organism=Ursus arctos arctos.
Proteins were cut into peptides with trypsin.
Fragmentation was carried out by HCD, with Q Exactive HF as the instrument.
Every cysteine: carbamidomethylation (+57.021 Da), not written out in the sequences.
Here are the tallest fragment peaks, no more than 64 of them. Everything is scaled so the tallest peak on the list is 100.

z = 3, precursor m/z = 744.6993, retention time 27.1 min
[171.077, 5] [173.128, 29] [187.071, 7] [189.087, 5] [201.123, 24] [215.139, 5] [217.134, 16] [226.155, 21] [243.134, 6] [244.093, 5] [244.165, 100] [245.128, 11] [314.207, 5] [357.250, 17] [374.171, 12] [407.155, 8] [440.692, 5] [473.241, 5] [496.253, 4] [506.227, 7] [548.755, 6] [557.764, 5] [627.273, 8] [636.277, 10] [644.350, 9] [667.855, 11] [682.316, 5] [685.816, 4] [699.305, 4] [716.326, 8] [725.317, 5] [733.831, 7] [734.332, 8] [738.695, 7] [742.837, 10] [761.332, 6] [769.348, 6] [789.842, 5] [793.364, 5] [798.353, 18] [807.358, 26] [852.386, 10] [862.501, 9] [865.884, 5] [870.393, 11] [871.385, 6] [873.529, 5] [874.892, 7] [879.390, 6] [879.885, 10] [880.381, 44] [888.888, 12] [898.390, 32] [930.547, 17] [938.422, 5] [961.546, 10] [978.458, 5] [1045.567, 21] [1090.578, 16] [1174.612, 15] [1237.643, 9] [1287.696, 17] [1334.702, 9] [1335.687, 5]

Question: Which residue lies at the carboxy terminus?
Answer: Lysine, K.

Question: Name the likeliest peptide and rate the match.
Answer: ESGEKTEHPFEVNEYVLPK
ID confidence: 0.99

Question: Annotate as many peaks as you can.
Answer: {"187.07": "internal GE", "189.09": "a2", "217.13": "internal PF-CO", "226.16": "y2-H2O", "244.09": "internal NE", "244.17": "y2", "245.13": "internal PF", "357.25": "y3", "374.17": "internal PFE", "407.16": "internal NEY", "440.69": "b8-H2O++", "473.24": "internal PFEV", "496.25": "internal KTEH", "506.23": "internal VNEY", "627.27": "b11-H2O++", "636.28": "b11++", "667.86": "y11++", "685.82": "b12++", "716.33": "internal PFEVNE", "733.83": "b13-H2O++", "734.33": "b13-H2O++ M+1", "738.70": "p-H2O+++", "742.84": "b13++", "761.33": "b7", "798.35": "b14-H2O++", "807.36": "b14++", "870.39": "a8", "879.89": "b15-H2O++", "880.38": "b8-H2O", "888.89": "b15++", "898.39": "b8", "938.42": "b16++", "1090.58": "y9", "1237.64": "y10", "1334.70": "y11"}

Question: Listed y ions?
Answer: y2, y3, y9, y10 and y11.

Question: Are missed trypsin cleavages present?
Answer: The number of missed sites is 1: after K5.

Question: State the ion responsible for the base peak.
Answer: The identity of the m/z 244.165 peak is y2: the last 2 residues (PK), charge 1+.